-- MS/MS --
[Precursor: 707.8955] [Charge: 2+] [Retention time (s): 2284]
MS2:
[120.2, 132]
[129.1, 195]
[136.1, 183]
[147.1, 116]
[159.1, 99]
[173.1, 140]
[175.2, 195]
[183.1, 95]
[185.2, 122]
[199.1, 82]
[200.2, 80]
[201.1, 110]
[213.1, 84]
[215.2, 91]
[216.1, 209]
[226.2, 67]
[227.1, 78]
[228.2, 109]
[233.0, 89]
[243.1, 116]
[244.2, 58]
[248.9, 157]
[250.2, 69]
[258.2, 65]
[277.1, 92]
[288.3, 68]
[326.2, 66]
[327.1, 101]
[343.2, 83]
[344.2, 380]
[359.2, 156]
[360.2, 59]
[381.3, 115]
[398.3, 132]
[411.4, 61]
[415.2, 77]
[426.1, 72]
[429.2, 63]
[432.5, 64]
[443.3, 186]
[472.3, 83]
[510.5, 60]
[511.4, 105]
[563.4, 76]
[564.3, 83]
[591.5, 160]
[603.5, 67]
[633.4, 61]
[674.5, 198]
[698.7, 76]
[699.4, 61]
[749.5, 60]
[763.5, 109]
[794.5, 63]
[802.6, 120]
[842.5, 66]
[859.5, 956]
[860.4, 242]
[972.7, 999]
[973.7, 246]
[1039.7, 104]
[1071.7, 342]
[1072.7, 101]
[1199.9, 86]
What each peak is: 175.2 (y_1+ +R), 288.3 (y_2+ +I), 359.2 (y_3+ +A), 472.3 (y_4+ +L), 603.5 (y_5+ +M), 674.5 (y_6+ +A), 802.6 (y_7+ +Q), 859.5 (y_8+ +G), 972.7 (y_9+ +L), 1071.7 (y_10+ +V), 1199.9 (y_11+ +Q), 216.1 (b_2+ +TN), 344.2 (b_3+ +Q), 443.3 (b_4+ +V), 842.5 (y_8-NH3+), 199.1 (b_2-NH3+), 326.2 (b_3-H2O+), 426.1 (b_4-NH3+), 794.5 (b_8-H2O+), 415.2 (a_4+), 860.4 (y_8+ isotope), 973.7 (y_9+ isotope), 1072.7 (y_10+ isotope)
Call: TNQVLGQAMLAIR (confidence 99%)
PTMs: none | Formula: C60H107N19O18S | Intensity explained: 56% | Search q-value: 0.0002 | Precursor neutral mass: 1413.776 Da

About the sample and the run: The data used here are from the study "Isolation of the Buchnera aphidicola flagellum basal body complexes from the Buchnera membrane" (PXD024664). The sample analysed here came from Buchnera aphidicola str. APS (Acyrthosiphon pisum). Conditions of this sample: strain: APS (symbiont of Acyrthosiphon pisum); material: Buchnera cells isolated from pea aphids; host: Acyrthosiphon pisum line LSR1, 4th instar. Peptides were produced with trypsin as the protease. The experiment used Orbitrap Fusion as its mass spectrometer. Expect fragment mass errors of up to 0.5 m/z.